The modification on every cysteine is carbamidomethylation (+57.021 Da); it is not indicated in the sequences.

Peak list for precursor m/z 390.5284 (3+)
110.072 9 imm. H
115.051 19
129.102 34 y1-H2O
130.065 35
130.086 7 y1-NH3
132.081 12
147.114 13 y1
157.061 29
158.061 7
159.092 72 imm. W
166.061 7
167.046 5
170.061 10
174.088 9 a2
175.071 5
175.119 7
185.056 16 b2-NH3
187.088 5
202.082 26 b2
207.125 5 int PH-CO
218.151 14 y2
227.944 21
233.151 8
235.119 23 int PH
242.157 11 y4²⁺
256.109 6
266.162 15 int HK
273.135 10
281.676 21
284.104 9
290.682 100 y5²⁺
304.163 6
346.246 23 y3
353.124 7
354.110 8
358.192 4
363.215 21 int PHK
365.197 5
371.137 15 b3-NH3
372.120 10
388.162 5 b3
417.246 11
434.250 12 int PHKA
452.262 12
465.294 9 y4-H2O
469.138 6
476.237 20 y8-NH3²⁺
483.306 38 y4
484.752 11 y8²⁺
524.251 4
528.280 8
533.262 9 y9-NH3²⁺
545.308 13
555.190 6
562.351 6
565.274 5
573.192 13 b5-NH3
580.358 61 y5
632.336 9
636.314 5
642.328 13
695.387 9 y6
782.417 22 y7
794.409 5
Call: SNWSDPHKAK (confidence 99%)
Calculated monoisotopic mass: 1168.5625 Da
Precursor error: +0.7 ppm
Share of listed intensity explained: 64%
Bond coverage: 8 of 9
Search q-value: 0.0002
Precursor neutral mass: 1168.563 Da
Residues whose order the peaks leave open: S1-N2

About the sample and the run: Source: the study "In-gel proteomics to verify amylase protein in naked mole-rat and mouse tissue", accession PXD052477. Species listed for the study: Mus musculus and Heterocephalus glaber. The sample: extract: in-gel tryptic digest. The digestion used trypsin. Acquired on Orbitrap Exploris 480 with HCD.